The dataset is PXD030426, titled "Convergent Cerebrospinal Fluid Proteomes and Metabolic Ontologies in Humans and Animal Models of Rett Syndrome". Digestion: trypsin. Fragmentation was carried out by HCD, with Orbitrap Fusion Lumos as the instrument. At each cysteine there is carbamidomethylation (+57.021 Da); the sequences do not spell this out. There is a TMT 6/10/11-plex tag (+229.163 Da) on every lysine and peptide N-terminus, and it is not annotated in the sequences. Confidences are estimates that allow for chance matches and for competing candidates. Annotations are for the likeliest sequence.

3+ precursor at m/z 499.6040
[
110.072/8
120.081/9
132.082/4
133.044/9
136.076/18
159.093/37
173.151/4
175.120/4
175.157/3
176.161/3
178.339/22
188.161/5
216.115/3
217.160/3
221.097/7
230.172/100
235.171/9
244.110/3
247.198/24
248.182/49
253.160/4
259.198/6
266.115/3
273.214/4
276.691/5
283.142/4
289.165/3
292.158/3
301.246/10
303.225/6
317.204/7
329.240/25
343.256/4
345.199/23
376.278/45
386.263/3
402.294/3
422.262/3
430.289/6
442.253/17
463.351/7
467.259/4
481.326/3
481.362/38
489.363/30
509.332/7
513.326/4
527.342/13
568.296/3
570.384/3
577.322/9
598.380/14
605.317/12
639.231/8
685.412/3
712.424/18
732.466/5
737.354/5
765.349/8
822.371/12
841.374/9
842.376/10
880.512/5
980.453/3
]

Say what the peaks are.
376.278: y(1), 489.363: y(2), 732.466: y(4), 345.199: b(1), 442.253: b(2), 605.317: b(3), 765.349: b(4), 822.371: b(5), 568.296: y(7)-NH3(2+), 317.204: a(1), 577.322: a(3), 737.354: a(4), 133.044: imm. C(cam), 136.076: imm. Y, 159.093: imm. W, 230.172: tag ion

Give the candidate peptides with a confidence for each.
DPYCGWIK, 99%